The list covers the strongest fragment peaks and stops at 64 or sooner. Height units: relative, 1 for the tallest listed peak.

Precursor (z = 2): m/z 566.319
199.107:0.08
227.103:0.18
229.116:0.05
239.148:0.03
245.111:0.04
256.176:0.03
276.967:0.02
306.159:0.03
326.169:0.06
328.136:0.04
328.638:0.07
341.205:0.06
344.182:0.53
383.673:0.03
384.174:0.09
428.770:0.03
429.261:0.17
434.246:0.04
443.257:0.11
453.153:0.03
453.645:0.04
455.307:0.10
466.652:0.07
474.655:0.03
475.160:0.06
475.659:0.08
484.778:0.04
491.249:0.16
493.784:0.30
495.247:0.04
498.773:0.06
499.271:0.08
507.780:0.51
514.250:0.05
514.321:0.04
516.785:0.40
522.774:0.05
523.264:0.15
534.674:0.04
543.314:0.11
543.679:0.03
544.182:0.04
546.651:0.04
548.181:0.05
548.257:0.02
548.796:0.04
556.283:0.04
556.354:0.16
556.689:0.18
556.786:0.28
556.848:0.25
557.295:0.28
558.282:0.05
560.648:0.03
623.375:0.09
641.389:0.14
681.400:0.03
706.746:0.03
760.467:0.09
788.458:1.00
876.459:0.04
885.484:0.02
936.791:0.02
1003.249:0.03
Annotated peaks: 344.182 is y3, 491.249 is y4, 876.459 is y7, 516.785 is y8 2+, 256.176 is b2, 455.307 is b4, 641.389 is b5, 788.458 is b6, 443.257 is b7 2+, 507.780 is b8 2+, 229.116 is y2-H2O, 326.169 is y3-H2O, 239.148 is b2-NH3, 623.375 is b5-H2O, 498.773 is b8-H2O 2+, 499.271 is b8-NH3 2+, 199.107 is internal PE-CO, 227.103 is internal PE
Interpretation: VRAKWFPEV
Confidence in the match: 0.99
Molecular formula: C55H82N14O12
Calculated mass: 1130.6237 Da
Matched intensity: 51%
Cleavages seen: 7 of 8
Protein match: Ras-related C3 botulinum toxin substrate 2 (RAC2, P15153)
Location: 93-101
Organism: Homo sapiens
Order taken from the database: A3-K4

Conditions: Sample species: Homo sapiens. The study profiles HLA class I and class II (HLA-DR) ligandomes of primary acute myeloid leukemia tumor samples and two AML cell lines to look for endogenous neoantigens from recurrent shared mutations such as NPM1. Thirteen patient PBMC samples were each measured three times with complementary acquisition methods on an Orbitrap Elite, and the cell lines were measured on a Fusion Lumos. Experimental condition: material: peripheral blood mononuclear cells; clinical group: acute myeloid leukemia; extract: HLA-bound peptides (immunoprecipitation). Note that the peptides were measured with no protease digestion. Fragmentation was done with CID.